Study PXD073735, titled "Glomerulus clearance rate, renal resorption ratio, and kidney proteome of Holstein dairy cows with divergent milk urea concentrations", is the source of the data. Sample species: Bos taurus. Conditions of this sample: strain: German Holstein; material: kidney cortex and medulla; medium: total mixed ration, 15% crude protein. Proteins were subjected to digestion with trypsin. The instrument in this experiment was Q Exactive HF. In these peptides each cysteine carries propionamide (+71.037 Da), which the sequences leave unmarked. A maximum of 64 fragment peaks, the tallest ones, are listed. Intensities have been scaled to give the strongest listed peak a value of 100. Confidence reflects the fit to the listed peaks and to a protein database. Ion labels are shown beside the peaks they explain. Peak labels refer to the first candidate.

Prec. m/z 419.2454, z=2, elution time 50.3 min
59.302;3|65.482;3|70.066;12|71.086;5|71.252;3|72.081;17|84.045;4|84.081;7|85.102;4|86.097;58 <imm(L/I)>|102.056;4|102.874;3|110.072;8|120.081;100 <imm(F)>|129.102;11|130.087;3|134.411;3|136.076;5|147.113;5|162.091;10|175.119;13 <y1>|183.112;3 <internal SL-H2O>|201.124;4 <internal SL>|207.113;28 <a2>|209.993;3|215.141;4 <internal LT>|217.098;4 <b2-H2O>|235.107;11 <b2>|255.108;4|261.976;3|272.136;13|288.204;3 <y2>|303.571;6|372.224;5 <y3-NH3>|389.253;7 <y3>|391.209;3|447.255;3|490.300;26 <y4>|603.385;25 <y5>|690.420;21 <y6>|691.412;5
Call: FSLTTLR
Reliability: near certain, 98%
Also possible: none found
Mods: none; Formula: C38H64N10O11; Calculated mass: 836.4756 Da; Explained intensity: 68%; Cleavages seen: 6 of 6; Residues the ladder does not order: none